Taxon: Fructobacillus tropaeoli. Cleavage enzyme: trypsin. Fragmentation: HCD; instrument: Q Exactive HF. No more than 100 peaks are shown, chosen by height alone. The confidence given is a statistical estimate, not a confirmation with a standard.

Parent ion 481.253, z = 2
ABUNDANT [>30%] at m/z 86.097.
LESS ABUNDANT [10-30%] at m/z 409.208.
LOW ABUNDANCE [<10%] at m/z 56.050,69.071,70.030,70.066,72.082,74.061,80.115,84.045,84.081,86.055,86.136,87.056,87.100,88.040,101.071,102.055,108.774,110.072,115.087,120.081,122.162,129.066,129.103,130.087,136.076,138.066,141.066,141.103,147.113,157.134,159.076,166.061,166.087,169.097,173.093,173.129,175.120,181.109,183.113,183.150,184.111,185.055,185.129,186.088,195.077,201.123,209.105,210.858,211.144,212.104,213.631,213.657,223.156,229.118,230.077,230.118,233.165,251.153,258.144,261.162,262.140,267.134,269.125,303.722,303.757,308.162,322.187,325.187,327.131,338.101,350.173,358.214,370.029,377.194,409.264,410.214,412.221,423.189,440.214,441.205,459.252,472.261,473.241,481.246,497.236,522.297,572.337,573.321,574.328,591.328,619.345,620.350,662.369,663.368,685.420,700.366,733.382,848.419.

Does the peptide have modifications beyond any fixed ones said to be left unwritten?
No modification to report.

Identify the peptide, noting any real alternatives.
{"IDNPIFDK": "99%"}

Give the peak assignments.
70.066 → immonium P
84.081 → immonium K-17
86.097 → immonium L/I
87.056 → immonium N
87.100 → immonium L/I+i
88.040 → immonium D
120.081 → immonium F
129.103 → y1-18
130.087 → y1-17
147.113 → y1
183.150 → internal PI-28
201.123 → a2
211.144 → internal PI
212.104 → internal NP
229.118 → b2
230.077 → internal DN
233.165 → internal IF-28
261.162 → internal IF
262.140 → y2
325.187 → internal NPI
327.131 → internal DNP
358.214 → internal PIF
409.208 → y3
410.214 → y3+i
412.221 → a4
423.189 → b4-17
440.214 → b4
473.241 → internal PIFD
522.297 → y4
619.345 → y5
620.350 → y5+i
700.366 → b6
733.382 → y6
848.419 → y7